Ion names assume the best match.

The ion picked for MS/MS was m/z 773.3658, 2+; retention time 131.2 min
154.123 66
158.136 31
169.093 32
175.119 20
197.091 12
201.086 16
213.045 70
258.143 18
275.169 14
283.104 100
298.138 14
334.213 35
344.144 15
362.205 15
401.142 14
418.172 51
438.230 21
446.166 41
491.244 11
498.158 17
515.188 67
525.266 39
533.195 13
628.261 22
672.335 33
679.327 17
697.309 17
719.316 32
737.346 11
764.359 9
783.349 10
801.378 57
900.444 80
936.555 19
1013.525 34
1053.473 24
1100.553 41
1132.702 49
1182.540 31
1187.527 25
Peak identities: 275.169 = y2+, 438.230 = y3+, 525.266 = y4+, 672.335 = y5+, 801.378 = y6+, 900.444 = y7+, 1013.525 = y8+, 1100.553 = y9+, 283.104 = b3+, 446.166 = b4+, 533.195 = b5+, 258.143 = y2-NH3+, 515.188 = b5-H2O+, 628.261 = b6-H2O+, 418.172 = a4+, 764.359 = p-H2O++
Assignment: (pyro)-QGNYSIVEFSYQK (99%)
Mods: cyclisation to pyroglutamate on the N-terminus
Calculated mass: 1544.7147 Da
Mass error: +1.5 ppm
Explained intensity: 51%
Bond coverage: 9 of 12
Protein: Coatomer subunit alpha (CHLRE_13g565850v5, A0A2K3CZA0)
Residues: 687-699
Species: Chlamydomonas reinhardtii
Stretches of unproven order: Q1-N3, Q12-K13

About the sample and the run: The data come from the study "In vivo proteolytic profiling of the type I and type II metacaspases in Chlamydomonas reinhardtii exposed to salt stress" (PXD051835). Sample species: Chlamydomonas reinhardtii. Protein cleavage by trypsin. The instrument in this experiment was Q Exactive HF.